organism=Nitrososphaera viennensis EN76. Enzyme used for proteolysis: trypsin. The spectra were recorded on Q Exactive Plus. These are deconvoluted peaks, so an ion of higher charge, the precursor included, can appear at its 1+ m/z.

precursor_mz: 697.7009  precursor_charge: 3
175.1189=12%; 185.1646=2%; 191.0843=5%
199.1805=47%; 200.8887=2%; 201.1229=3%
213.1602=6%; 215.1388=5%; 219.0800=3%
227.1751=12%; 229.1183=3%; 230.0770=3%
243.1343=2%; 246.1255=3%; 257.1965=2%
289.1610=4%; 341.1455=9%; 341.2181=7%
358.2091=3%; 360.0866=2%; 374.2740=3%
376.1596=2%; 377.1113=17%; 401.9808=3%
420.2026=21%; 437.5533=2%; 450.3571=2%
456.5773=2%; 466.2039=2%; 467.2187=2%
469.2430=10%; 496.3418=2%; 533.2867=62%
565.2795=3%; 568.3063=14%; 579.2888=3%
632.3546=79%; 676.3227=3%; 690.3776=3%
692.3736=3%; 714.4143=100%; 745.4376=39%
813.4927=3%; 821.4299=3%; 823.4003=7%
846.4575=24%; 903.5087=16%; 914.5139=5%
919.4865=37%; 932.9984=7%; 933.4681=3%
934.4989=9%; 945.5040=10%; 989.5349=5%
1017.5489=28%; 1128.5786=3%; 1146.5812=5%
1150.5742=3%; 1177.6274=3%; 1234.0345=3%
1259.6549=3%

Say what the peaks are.
mz,ion
632.35,y5
533.29,y4
745.44,y6
1017.55,y9
420.20,y3
903.51,y8
175.12,y1
945.50,b8
213.16,internal-IV
1146.58,y10
215.14,internal-TI
191.08,internal-SM-CO
289.16,y2
229.12,internal-VE
1128.58,y10-H2O
219.08,internal-SM
201.12,internal-VE-CO
565.28,y10-NH3^2
243.13,internal-EI
257.20,b2
185.16,internal-IV-CO

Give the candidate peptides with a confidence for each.
KKEIESMVENGTIVIMNR
Certainty: very high

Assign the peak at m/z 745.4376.
The ion y6 gives the peak at m/z 745.4376; it corresponds to the last 6 residues (IVIMNR), charge 1+.